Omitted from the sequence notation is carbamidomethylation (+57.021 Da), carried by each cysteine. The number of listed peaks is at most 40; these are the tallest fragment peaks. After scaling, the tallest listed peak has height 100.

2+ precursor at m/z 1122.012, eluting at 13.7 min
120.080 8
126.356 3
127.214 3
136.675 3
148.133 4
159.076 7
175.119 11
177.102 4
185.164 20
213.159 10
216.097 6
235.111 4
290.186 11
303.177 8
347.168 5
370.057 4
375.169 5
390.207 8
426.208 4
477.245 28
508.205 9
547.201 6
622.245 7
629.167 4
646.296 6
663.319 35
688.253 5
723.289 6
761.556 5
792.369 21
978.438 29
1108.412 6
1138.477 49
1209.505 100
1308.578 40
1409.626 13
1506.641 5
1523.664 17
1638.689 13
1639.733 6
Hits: {"LVTGSFDNTVACWEWSSGAR": "almost certain, 99%"}
PTMs: only the fixed ones
Calculated mass: 2242.0113 Da
Intensity explained: 81%
Order not shown by the fragments: L1-V2, T3-F6, G18-A19
Ion assignments:
* 120.080 = immonium F
* 159.076 = int(TG)
* 175.119 = y1
* 185.164 = a2
* 213.159 = b2
* 216.097 = int(NT)
* 303.177 = y3
* 390.207 = y4
* 477.245 = y5
* 646.296 = y6-NH3
* 663.319 = y6
* 792.369 = y7
* 978.438 = y8
* 1138.477 = y9
* 1209.505 = y10
* 1308.578 = y11
* 1409.626 = y12
* 1506.641 = y13-NH3
* 1523.664 = y13
* 1638.689 = y14

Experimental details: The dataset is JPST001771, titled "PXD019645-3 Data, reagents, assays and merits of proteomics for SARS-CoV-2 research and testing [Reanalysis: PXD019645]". Conditions of this sample: material: cells. The proteins were cleaved with trypsin. Note that the instrument was Orbitrap Fusion Lumos.